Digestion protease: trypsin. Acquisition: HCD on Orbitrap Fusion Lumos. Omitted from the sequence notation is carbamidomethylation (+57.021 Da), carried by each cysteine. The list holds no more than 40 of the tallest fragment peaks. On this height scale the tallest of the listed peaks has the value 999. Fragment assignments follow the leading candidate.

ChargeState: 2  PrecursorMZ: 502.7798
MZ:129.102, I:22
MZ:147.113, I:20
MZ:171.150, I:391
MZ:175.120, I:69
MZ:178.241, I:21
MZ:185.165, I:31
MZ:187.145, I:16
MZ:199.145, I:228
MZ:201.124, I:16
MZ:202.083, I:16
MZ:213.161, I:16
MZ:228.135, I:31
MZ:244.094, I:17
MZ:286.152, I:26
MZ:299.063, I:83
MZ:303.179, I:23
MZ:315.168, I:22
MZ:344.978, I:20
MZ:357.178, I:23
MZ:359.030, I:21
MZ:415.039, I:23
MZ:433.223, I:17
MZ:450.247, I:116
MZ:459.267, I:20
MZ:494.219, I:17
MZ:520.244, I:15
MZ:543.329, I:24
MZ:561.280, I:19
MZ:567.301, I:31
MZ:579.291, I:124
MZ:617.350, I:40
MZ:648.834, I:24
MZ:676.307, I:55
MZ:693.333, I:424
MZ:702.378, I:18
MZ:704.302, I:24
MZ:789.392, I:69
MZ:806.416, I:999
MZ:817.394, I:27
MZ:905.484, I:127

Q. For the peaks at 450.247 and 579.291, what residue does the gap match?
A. For a gap of 129.044, the match is glutamate (E), with residue mass 129.043.

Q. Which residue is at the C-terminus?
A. The residue is arginine (R).

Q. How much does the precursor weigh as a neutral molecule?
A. It comes to 1003.545 Da, via (m/z − 1.00728) × 2.

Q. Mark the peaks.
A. 175.120: y1, 303.179: y2, 450.247: y3, 579.291: y4, 693.333: y5, 806.416: y6, 905.484: y7, 199.145: b2, 702.378: b6, 286.152: y2-NH3, 433.223: y3-NH3, 561.280: y4-H2O, 676.307: y5-NH3, 789.392: y6-NH3, 171.150: a2, 185.165: int(VL-CO), 213.161: int(VL), 228.135: int(LN), 244.094: int(NE), 357.178: int(LNE)

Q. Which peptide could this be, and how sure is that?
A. VVLNEFQR
Posterior probability: 0.99

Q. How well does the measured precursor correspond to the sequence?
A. Theory gives m/z 502.7798; the error is then 0.0 ppm.

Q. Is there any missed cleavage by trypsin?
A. Missed cleavages: none.